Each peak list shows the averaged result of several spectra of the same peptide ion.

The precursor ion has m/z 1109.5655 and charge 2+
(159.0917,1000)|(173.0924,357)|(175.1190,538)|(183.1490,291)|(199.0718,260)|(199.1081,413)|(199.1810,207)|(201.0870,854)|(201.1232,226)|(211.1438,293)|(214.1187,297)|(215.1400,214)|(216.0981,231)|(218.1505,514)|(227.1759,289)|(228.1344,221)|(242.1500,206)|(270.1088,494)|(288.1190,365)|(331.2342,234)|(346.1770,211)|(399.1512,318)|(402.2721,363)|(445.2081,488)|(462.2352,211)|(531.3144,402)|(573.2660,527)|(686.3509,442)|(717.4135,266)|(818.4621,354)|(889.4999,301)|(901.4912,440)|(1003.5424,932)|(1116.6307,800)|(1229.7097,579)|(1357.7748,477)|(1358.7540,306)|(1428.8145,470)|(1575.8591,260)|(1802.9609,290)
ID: AESEPEFAQLLNATSVEAIAK (confidence 55%); alternatively AESEPEFAQLINATSVEAIAK (confidence 40%)
Labelled peaks (best match):
- y10, 1003.5424
- b2, 201.0870
- y11, 1116.6307
- y12, 1229.7097
- internal PEFAQ, 573.2660
- y2, 218.1505
- b3-H2O, 270.1088
- internal PEFA, 445.2081
- y13, 1357.7748
- y14, 1428.8145
- internal PEFAQL, 686.3509
- y17++, 901.4912
- y5, 531.3144
- b3, 288.1190
- y4, 402.2721
- a2, 173.0924
- y8, 818.4621
- b4-H2O, 399.1512
- y9, 889.4999
- internal LL, 227.1759
- y7, 717.4135
- y3, 331.2342
- y2-NH3, 201.1232
- internal LN, 228.1344
- internal LL-CO, 199.1810
- internal QL, 242.1500

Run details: Sample organism: Escherichia coli. Spectra were acquired by HCD fragmentation.